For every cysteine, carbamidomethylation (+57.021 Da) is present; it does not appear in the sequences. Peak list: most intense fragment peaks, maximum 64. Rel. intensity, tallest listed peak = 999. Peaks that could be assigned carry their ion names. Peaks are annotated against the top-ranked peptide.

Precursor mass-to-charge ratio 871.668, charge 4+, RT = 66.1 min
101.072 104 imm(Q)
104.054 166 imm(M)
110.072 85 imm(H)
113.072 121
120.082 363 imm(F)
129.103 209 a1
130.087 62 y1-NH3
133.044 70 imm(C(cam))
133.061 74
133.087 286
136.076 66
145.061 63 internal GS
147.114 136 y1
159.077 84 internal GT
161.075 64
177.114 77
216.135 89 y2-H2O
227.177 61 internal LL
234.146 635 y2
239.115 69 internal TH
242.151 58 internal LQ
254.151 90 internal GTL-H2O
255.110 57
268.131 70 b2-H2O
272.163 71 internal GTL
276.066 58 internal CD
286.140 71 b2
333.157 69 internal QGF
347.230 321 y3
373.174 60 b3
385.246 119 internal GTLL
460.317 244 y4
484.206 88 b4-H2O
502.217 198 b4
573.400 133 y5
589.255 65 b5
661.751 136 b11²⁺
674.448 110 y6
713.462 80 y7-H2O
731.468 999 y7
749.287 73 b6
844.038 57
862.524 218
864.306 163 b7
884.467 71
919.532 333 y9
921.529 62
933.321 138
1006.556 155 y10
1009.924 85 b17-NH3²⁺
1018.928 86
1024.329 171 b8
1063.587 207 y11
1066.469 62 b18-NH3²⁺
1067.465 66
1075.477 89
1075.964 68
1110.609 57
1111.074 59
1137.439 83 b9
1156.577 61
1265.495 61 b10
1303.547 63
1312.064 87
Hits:
* (+27.99)-KESESCDCLQGFQLTHSLGGGTGSGMGTLLISK (very likely, 90%)
Mods: formylation on the N-terminus
Calculated monoisotopic mass: 3482.6116 Da
Matched intensity: 77%
Bond coverage: 20 of 32
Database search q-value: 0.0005

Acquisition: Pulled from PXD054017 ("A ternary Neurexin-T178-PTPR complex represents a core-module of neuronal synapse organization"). The study covers Mus musculus and Rattus norvegicus. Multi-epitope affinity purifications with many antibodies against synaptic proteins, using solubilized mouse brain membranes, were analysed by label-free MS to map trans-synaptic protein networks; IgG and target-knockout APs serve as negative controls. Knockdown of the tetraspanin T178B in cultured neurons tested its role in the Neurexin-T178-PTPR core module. The proteins underwent trypsin digestion. Fragmentation: HCD.